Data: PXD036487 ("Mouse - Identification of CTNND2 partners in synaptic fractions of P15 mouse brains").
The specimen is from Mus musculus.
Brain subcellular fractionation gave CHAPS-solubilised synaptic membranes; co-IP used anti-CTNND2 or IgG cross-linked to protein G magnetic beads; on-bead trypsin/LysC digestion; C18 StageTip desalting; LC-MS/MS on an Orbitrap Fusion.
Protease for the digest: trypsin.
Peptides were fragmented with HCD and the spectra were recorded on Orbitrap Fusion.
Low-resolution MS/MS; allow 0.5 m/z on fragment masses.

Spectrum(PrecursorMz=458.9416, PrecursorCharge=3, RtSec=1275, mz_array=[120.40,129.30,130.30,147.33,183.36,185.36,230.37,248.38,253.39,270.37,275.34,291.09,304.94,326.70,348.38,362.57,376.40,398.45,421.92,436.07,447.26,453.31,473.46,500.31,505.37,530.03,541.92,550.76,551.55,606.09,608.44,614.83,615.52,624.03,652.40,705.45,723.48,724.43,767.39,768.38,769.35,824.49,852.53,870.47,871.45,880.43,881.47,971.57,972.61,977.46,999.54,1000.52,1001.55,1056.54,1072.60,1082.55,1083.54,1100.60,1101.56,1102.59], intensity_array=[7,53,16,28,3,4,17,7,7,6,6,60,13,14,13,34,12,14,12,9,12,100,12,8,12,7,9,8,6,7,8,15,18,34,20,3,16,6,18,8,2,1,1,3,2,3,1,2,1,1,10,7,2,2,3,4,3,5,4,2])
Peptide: LRKPLDFETKK
Confidence: near certain
Formula: C63H107N17O17
Bond coverage: 9 of 10
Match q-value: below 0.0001
Protein match: Cadherin-8 (Cdh8, P97291)
Location: 339-349
Order taken from the database: L1-R2
Marked peaks: y1 +K 147.33 | y2 +K 275.34 | y3 +T 376.40 | y4 +E 505.37 | y5 +F 652.40 | y6 +D 767.39 | y7 +L 880.43 | y8 +P 977.46 | b2 +LR 270.37 | b3 +K 398.45 | b4++ +P 248.38 | b5 +L 608.44 | b5++ 304.94 | b6 +D 723.48 | b6++ 362.57 | b7 +F 870.47 | b7++ 436.07 | b7+++ 291.09 | b8 +E 999.54 | b8++ 500.31 | b9 +T 1100.60 | b9++ 550.76 | b10++ +K 614.83 | b6-H2O 705.45 | b9-H2O 1082.55 | b9-H2O++ 541.92 | b10-H2O++ 606.09 | y5++ or y8+++ 326.70 | p-H2O+++ 453.31 | b6 isotope 724.43 | y6 isotope 768.38 | b7 isotope 871.45 | y7 isotope 881.47 | b8 isotope 1000.52 | b9-H2O isotope 1083.54 | b9 isotope 1101.56